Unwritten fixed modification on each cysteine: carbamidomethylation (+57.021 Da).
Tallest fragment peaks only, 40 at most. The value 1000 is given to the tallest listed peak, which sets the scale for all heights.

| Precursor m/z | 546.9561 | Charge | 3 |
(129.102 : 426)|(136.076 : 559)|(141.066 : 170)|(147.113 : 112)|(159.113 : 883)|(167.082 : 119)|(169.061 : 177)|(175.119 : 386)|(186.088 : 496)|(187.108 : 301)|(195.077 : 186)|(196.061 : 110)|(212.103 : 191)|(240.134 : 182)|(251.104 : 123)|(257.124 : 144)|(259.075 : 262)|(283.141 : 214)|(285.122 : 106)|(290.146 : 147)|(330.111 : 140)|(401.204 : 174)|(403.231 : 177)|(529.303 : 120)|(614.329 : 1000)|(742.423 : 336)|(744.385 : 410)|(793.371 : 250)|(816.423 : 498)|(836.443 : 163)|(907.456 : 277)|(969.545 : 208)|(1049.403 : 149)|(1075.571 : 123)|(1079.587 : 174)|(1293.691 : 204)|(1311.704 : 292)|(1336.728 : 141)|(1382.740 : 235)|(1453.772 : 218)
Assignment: ANAAS[+27.9949]VQNIKPQVDR
Conf.: highly likely
PTMs: formylation on S5; Theoretical neutral mass: 1637.8485 Da; Species: Sordaria macrospora; Precursor neutral mass: 1637.846 Da; Residues the ladder does not order: A1-N2, S5-Q7, N8-I9, P11-V13
What each peak is: 175.119 [y1], 290.146 [y2], 614.329 [y5], 742.423 [y6], 969.545 [y8], 1311.704 [y11], 1382.740 [y12], 1453.772 [y13], 186.088 [b2], 257.124 [b3], 1293.691 [y11-H2O], 169.061 [b2-NH3]

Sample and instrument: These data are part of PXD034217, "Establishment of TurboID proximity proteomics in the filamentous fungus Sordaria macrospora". Species of origin: Sordaria macrospora. The study establishes TurboID-based proximity labeling (BioID) in the filamentous fungus Sordaria macrospora, using the STRIPAK complex interactor SCI1 as bait. Four biological replicates of a deletion strain complemented with SCI1-TurboID and four of a control strain expressing free TurboID were biotin-boosted, and biotinylated proteins were affinity-enriched and quantified label-free. Recorded for this sample: material: mycelium; medium: Sordaria Westergaard's medium with 50 nM biotin and 40 mg/L arginine; time: 4 days growth; treatment: biotin boost 10 µM, 30 min; extract: biotin affinity purification (Strep-Tactin). The sample was digested using trypsin. Data were collected on Q Exactive HF. Processing: isotope clusters collapsed and converted to charge 1; other peaks left as measured.